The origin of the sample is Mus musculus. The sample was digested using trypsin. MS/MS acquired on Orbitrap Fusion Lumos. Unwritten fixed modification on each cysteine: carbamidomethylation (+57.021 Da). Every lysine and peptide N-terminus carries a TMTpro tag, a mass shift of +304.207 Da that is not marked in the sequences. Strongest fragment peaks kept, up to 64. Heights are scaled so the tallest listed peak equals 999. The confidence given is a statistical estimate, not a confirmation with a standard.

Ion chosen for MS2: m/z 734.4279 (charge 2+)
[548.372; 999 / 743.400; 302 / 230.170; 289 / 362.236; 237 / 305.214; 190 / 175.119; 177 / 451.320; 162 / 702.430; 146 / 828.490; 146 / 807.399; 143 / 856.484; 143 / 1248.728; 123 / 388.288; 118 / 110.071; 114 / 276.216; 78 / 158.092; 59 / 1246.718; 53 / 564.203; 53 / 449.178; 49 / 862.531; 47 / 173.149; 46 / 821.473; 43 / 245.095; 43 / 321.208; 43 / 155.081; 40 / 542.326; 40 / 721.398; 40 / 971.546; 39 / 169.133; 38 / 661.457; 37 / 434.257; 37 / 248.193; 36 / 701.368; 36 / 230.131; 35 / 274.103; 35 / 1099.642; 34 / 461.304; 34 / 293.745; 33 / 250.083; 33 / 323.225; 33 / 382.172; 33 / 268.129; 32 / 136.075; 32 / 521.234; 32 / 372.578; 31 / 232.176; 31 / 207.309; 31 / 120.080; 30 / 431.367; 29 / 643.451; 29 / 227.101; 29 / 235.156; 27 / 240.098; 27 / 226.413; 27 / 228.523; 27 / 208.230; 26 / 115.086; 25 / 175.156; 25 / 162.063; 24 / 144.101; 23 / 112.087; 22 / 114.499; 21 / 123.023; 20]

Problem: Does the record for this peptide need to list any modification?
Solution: Yes, namely oxidation on M3.

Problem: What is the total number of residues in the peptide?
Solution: The peptide has 8 residues.

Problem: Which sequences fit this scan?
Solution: GPM(+15.99)SNIPK
Estimated probability: 98%

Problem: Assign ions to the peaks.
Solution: 305.21 -> intact tag, 362.24 -> b1, 451.32 -> y1, 542.33 -> b3-CH4SO, 548.37 -> y2, 661.46 -> y3, 702.43 -> parent-CH4SO^2, 743.40 -> b5-CH4SO, 807.40 -> b5, 856.48 -> b6-CH4SO, 862.53 -> y5